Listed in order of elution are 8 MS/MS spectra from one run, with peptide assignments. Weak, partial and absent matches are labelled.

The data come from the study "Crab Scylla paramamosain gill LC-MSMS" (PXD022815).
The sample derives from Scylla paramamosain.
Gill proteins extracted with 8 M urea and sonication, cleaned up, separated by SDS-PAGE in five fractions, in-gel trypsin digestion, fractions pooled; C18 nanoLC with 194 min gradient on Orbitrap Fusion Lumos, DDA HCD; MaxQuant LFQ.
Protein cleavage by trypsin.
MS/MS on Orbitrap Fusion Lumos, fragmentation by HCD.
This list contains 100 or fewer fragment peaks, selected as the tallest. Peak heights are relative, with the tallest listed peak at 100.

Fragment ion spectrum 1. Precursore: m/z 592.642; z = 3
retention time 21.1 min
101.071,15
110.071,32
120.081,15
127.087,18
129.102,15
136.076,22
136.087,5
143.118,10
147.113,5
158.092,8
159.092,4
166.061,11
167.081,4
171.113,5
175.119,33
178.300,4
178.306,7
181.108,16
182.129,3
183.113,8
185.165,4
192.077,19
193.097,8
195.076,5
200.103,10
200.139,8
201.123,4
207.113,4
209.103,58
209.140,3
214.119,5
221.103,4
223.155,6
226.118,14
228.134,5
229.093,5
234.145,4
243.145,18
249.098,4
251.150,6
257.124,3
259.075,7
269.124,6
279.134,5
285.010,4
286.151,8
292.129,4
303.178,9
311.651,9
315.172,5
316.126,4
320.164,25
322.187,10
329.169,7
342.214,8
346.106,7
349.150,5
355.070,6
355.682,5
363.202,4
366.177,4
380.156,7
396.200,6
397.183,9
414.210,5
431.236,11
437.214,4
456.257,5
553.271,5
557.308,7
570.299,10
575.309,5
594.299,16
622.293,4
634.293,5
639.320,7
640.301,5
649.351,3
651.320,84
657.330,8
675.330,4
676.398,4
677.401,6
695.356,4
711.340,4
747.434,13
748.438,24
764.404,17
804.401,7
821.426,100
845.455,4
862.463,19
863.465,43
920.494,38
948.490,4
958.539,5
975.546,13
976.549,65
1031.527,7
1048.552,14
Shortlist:
1. AK(carb)VNNSAQVGLGYQQR - very likely, 85%
Modifications: carbamylation on K2; Formula: C74H122N26O25; Intensity explained: 50%; Bond coverage: 14 of 15; Species: Scylla paramamosain; Measured neutral mass: 1774.904 Da
Marked peaks: 101.07 (imm. Q) | 136.08 (imm. Y) | 143.12 (internal GL-CO) | 158.09 (y1-NH3) | 171.11 (internal GL) | 175.12 (y1) | 200.10 (internal AQ) | 200.14 (internal QV-CO) | 214.12 (internal VN) | 226.12 (b2-NH3) | 228.13 (internal QV) | 229.09 (internal NN) | 243.15 (b2) | 257.12 (internal QQ) | 286.15 (y2-NH3) | 292.13 (internal YQ) | 303.18 (y2) | 316.13 (internal NNS) | 320.16 (b6-H2O^2+) | 329.17 (b6^2+) | 342.21 (b3) | 349.15 (internal GYQ) | 355.68 (b7-H2O^2+) | 414.21 (y3-NH3) | 431.24 (y3) | 456.26 (b4) | 553.27 (b5-NH3) | 570.30 (b5) | 594.30 (y4) | 634.29 (y5-NH3) | 639.32 (b6-H2O) | 640.30 (b6-NH3) | 651.32 (y5) | 657.33 (b6) | 711.34 (b7-NH3) | 764.40 (y6) | 804.40 (y7-NH3) | 821.43 (y7) | 920.49 (y8) | 1031.53 (y9-NH3) | 1048.55 (y9)

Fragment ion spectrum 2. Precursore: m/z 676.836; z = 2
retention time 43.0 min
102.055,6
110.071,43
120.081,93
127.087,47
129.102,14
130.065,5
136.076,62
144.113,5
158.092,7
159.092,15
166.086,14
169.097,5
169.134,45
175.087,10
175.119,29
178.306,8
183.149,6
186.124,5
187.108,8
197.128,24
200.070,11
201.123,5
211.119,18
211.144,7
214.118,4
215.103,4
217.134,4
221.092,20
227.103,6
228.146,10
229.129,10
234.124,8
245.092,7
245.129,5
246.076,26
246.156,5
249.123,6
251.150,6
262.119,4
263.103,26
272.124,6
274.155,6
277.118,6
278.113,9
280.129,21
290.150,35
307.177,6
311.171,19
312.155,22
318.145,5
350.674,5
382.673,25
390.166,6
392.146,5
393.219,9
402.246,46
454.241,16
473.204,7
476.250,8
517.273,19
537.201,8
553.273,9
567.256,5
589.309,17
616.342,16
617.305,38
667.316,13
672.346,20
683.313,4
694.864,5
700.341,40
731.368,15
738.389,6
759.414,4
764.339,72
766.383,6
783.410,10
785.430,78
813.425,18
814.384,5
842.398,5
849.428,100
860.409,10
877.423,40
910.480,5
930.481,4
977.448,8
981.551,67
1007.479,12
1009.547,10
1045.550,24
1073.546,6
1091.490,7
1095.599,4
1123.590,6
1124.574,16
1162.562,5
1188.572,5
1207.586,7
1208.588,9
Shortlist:
1. ARPEYM(ox)IPVNF - near certain, 99%
Modifications: oxidation on M6; Formula: C62H93N15O17S; Intensity explained: 43%; Bond coverage: 7 of 10; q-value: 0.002; Species: Scylla paramamosain; Measured neutral mass: 1351.657 Da; Cleavage: one end was not made by the enzyme
Marked peaks: 102.06 (imm. E) | 120.08 (imm. F) | 136.08 (imm. Y) | 166.09 (y1) | 211.12 (b2-NH3) | 228.15 (b2) | 262.12 (y2-H2O) | 263.10 (y2-NH3) | 280.13 (y2) | 311.17 (internal PVN) | 382.67 (b6^2+) | 390.17 (internal PEY) | 454.24 (b4) | 476.25 (y4) | 537.20 (internal PEYM(ox)) | 589.31 (a5) | 617.31 (b5) | 700.34 (b6-CH4SO) | 764.34 (b6) | 813.43 (b7-CH4SO) | 849.43 (a7) | 877.42 (b7) | 910.48 (b8-CH4SO) | 1009.55 (b9-CH4SO) | 1045.55 (a9) | 1073.55 (b9) | 1123.59 (b10-CH4SO)

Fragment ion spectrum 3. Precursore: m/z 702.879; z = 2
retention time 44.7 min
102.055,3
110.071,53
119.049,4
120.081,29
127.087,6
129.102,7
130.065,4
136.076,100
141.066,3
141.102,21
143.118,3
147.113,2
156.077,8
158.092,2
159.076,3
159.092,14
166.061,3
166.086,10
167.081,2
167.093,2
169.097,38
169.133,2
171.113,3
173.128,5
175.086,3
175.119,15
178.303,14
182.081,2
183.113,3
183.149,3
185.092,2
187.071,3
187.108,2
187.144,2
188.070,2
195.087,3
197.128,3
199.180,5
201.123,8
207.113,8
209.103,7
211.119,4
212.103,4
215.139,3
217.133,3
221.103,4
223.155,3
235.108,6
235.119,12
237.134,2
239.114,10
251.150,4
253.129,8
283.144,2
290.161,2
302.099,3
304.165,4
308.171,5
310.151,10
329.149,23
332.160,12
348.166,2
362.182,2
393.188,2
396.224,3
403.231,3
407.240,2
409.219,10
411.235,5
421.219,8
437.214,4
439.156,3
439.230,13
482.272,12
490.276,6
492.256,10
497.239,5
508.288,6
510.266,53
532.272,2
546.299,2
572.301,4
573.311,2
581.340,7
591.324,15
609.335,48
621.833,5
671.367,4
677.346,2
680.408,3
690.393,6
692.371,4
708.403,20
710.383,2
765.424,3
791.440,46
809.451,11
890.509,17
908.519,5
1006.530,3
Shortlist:
1. TVTHAVVTVPAYF - near certain, 99%
Modifications: none; Formula: C67H101N15O18; Intensity explained: 74%; Bond coverage: 9 of 12; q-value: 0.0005; Measured neutral mass: 1403.743 Da; Cleavage: one end was not made by the enzyme
Marked peaks: 110.07 (imm. H) | 120.08 (imm. F) | 136.08 (imm. Y) | 141.10 (internal PA-CO) | 143.12 (internal AV-CO) | 166.09 (y1) | 169.10 (internal PA) | 169.13 (internal VP-CO) | 171.11 (internal AV) | 173.13 (a2) | 183.11 (b2-H2O) | 197.13 (internal VP) | 201.12 (b2) | 207.11 (internal AY-CO) | 209.10 (internal HA) | 211.12 (internal TH-CO) | 221.10 (internal TH-H2O) | 235.11 (internal AY) | 239.11 (internal TH) | 308.17 (internal HAV) | 310.15 (internal THA) | 329.15 (y2) | 332.16 (internal PAY) | 396.22 (b8-H2O^2+) | 407.24 (internal HAVV) | 409.22 (internal VTHA) | 411.24 (a4) | 421.22 (b4-H2O) | 439.23 (b4) | 482.27 (a5) | 492.26 (b5-H2O) | 497.24 (y4) | 510.27 (b5) | 581.34 (a6) | 591.32 (b6-H2O) | 609.34 (b6) | 680.41 (a7) | 690.39 (b7-H2O) | 708.40 (b7) | 791.44 (b8-H2O) | 809.45 (b8) | 890.51 (b9-H2O) | 908.52 (b9)

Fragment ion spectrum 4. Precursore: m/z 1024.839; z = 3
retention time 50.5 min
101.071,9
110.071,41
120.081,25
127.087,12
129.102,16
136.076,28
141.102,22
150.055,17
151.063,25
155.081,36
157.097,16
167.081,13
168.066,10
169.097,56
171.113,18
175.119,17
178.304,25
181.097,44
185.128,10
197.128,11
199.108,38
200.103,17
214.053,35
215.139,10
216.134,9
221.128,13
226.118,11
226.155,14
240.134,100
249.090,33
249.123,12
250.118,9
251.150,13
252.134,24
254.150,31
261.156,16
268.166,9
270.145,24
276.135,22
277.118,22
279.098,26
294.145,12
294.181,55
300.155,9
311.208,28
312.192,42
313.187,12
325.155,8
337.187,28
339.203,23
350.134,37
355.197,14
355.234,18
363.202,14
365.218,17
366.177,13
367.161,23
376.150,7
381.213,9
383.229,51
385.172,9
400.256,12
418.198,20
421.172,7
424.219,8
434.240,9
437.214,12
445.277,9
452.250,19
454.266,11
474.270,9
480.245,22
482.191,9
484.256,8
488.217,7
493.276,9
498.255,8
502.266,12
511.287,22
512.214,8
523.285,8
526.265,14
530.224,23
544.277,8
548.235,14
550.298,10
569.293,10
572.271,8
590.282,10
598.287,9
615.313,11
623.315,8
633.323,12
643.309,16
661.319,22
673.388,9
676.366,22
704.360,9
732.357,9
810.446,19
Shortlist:
1. TM(ox)PAAVPGVTFLSGGQSEEEASVHLDAINK with an M+1 precursor - toss-up, 60%
Measured neutral mass: 3071.495 Da (M+1 peak)
Marked peaks: 101.07 (imm. Q) | 110.07 (imm. H) | 120.08 (imm. F) | 129.10 (y1-H2O) | 249.09 (b2) | 261.16 (y2) | 424.22 (b5-CH4SO) | 445.28 (y4) | 488.22 (b5) | 523.29 (b6-CH4SO) | 673.39 (y6) | 810.45 (y7)

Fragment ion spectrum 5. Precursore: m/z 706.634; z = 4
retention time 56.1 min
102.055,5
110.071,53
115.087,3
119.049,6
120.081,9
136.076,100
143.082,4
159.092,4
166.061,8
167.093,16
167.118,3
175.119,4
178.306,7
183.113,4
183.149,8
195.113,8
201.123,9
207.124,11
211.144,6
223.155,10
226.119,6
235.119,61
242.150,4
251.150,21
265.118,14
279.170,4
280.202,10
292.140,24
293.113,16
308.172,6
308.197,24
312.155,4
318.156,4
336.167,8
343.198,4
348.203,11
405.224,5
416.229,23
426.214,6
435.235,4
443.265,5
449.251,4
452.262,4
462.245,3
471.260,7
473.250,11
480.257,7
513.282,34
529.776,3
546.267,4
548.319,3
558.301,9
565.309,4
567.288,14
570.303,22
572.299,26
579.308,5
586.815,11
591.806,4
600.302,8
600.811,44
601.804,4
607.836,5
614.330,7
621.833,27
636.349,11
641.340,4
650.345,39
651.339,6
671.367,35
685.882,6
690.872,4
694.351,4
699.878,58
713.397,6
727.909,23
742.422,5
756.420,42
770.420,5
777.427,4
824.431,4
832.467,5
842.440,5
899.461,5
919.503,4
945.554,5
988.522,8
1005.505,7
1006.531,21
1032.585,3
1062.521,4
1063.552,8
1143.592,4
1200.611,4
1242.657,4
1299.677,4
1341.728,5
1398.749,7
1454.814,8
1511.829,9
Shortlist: no peptide assigned
Measured neutral mass: 2822.507 Da

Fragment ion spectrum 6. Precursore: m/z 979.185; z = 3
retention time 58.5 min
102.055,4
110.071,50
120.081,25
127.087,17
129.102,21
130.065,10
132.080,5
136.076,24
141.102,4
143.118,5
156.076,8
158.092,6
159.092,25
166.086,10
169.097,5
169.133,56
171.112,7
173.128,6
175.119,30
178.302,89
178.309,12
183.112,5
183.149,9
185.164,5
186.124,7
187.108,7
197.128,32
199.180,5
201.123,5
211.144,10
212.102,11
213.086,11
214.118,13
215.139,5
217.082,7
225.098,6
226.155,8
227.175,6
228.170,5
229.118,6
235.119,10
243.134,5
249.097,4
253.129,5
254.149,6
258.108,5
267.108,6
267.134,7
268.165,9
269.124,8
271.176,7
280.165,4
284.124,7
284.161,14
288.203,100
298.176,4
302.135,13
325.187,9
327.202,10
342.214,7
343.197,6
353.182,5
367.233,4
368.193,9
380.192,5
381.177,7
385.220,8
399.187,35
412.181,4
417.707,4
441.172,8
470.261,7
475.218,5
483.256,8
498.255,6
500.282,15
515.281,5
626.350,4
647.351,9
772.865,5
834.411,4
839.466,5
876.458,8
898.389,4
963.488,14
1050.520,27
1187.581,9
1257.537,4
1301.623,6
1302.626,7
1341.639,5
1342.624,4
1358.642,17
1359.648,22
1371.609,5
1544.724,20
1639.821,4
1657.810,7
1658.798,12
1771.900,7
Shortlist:
1. (carb)-LGIPVSDVKNVIIWGNHSSTQFPDLR - likely, 75%
2. LGIPVSDVK(carb)NVIIWGNHSSTQFPDLR - long shot, 10%
The fragments leave the site open.
Species: Scylla paramamosain; Measured neutral mass: 2934.533 Da
Marked peaks for the leading candidate: 110.07 (imm. H) | 120.08 (imm. F) | 129.10 (a1) | 158.09 (y1-NH3) | 159.09 (imm. W) | 175.12 (y1) | 186.12 (a2) | 214.12 (b2) | 268.17 (internal GIP) | 271.18 (y2-NH3) | 284.12 (internal VSD-H2O) | 284.16 (internal PVS) | 288.20 (y2) | 302.14 (internal VSD) | 327.20 (b3) | 342.21 (internal VKN) | 343.20 (internal DVK) | 367.23 (internal GIPV) | 385.22 (y3-H2O) | 399.19 (internal PVSD) | 483.26 (y4-NH3) | 498.26 (internal PVSDV) | 500.28 (y4) | 626.35 (internal PVSDVK) | 647.35 (y5) | 772.87 (y13^2+) | 876.46 (y7) | 963.49 (y8) | 1050.52 (y9) | 1187.58 (y10) | 1301.62 (y11) | 1302.63 (y11 iso1) | 1358.64 (y12) | 1359.65 (y12 iso1) | 1544.72 (y13) | 1657.81 (y14)

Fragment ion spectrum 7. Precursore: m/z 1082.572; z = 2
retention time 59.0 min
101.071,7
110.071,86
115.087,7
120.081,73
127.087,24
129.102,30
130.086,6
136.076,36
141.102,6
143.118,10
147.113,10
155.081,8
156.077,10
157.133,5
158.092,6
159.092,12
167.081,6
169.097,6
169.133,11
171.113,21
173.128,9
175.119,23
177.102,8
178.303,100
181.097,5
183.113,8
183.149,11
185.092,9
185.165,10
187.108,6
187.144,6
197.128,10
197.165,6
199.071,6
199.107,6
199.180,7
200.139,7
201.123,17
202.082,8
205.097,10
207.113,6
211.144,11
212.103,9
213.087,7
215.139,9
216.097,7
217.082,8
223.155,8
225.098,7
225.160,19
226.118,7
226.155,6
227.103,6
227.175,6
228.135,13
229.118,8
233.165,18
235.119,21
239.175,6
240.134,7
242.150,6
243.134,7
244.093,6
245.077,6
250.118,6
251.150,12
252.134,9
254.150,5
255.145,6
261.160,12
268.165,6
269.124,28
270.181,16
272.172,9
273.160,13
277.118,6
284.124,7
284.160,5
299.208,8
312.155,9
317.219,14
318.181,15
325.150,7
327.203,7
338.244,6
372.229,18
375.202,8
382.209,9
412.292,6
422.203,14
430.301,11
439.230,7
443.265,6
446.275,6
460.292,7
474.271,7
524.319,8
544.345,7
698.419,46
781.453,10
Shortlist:
1. LGVLGFLSTEDSVM(ox)PGNLGLK with an M+1 precursor - likely, 80%
Measured neutral mass: 2163.129 Da (M+1 peak)
Marked peaks: 120.08 (imm. F) | 129.10 (y1-H2O) | 130.09 (y1-NH3) | 143.12 (a2) | 147.11 (y1) | 171.11 (b2) | 270.18 (b3) | 299.21 (y3-H2O) | 317.22 (y3) | 412.29 (y4-H2O) | 430.30 (y4) | 544.35 (y5) | 698.42 (y7) | 781.45 (y8-CH4SO)

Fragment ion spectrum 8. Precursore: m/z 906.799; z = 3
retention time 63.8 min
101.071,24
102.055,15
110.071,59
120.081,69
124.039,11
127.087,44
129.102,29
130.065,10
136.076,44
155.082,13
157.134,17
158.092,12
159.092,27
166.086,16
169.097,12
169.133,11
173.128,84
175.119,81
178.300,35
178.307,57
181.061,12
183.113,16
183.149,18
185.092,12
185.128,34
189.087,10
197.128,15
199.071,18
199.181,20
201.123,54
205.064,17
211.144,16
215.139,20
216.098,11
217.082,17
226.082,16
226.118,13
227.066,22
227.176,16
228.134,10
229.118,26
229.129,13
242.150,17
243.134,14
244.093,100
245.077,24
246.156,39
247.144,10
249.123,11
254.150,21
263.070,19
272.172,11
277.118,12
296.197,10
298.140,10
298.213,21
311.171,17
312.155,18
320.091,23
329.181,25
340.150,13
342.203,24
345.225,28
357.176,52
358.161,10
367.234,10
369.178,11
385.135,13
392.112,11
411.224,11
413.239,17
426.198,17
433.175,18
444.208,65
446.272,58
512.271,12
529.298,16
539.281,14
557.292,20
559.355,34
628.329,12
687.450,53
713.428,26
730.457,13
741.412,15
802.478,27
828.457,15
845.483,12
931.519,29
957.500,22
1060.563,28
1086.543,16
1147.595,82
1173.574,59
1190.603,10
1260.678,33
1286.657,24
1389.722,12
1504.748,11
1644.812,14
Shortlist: unknown
Measured neutral mass: 2717.375 Da